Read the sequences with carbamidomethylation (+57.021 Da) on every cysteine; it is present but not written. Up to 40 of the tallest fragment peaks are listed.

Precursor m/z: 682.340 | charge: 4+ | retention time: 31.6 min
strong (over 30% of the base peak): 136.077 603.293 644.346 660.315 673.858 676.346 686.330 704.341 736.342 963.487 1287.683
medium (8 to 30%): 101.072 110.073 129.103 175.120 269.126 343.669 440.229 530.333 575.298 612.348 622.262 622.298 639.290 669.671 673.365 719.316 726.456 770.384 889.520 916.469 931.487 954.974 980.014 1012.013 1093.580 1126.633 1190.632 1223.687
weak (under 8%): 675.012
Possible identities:
- REPGYTPPGAGNQNPPGM[Oxidation]YPVTGPKK [probable]
Modified residues: oxidation on M18; Molecular formula: C120H184N34O37S; Calculated monoisotopic mass: 2725.3282 Da; Explained intensity: 74%; Bonds covered: 10 of 25; Taxon: Homo sapiens; Observed mass: 2725.331 Da; Stretches of unproven order: R1-G4, P8-N14, G17-M18, P20-V21, T22-K26
Assigned peaks:
704.341,b6
644.346,y12^2+
963.487,y19^2+
676.346,a6
686.330,b6-H2O
1287.683,y12
603.293,b5
136.077,imm(Y)
1190.632,y11
726.456,y7
1223.687,y12-CH4SO
440.229,b4
931.487,y19-CH4SO^2+
1012.013,y20^2+
575.298,a5
1126.633,y11-CH4SO
612.348,y12-CH4SO^2+
980.014,y20-CH4SO^2+
129.103,y1-H2O
1093.580,y10
889.520,y8
530.333,y5
101.072,imm(Q)
954.974,y19-NH3^2+
343.669,b6-H2O^2+
269.126,b2-NH3
675.012,y20^3+

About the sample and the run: The material is from Homo sapiens. The sample: strain: HEK293; material: cells; fraction: 04. Digestion: trypsin. Fragmentation by HCD.